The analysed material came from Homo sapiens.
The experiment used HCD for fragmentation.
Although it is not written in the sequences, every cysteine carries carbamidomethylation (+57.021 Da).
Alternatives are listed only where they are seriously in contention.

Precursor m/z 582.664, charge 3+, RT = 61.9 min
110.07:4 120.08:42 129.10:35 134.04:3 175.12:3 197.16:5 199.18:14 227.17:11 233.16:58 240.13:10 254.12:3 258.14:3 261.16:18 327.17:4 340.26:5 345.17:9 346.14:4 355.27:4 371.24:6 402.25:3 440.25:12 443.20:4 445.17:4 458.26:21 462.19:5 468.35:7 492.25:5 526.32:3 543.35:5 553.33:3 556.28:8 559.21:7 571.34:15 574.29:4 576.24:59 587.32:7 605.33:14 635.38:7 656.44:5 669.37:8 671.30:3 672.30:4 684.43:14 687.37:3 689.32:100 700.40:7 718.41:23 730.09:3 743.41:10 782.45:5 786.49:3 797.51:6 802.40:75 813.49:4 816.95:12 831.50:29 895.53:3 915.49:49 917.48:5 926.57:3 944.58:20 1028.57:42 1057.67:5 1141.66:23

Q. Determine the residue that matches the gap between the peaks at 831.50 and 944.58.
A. Gap 113.08: leucine or isoleucine (L/I), residue mass 113.08.

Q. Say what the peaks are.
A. 134.04 -> y1, 462.19 -> y4, 576.24 -> y5, 689.32 -> y6, 802.40 -> y7, 915.49 -> y8, 1028.57 -> y9, 1141.66 -> y10, 635.38 -> y11^2, 743.41 -> y13^2, 816.95 -> y14^2, 261.16 -> b2, 605.33 -> b5, 718.41 -> b6, 831.50 -> b7, 944.58 -> b8, 1057.67 -> b9, 445.17 -> y4-NH3, 559.21 -> y5-NH3, 671.30 -> y6-H2O, 672.30 -> y6-NH3, 587.32 -> b5-H2O, 700.40 -> b6-H2O, 813.49 -> b7-H2O, 926.57 -> b8-H2O, 233.16 -> a2, 199.18 -> internal LL-CO, 227.17 -> internal LL, 240.13 -> internal EK-H2O, 258.14 -> internal EK, 327.17 -> internal SEK-H2O, 340.26 -> internal LLL, 345.17 -> internal SEK, 355.27 -> internal KLL, 443.20 -> internal NRGD, 458.26 -> internal SEKL, 468.35 -> internal KLLL, 492.25 -> internal FSEK, 120.08 -> immonium F

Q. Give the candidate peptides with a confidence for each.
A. IFSEKLLLLLNRGDD - 0.99

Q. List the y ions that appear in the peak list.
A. y1, y4, y5, y6, y7, y8, y9, y10, y11, y13 and y14.

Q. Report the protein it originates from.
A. NCK-interacting protein with SH3 domain (NCKIPSD, Q9NZQ3), residues 585 to 599.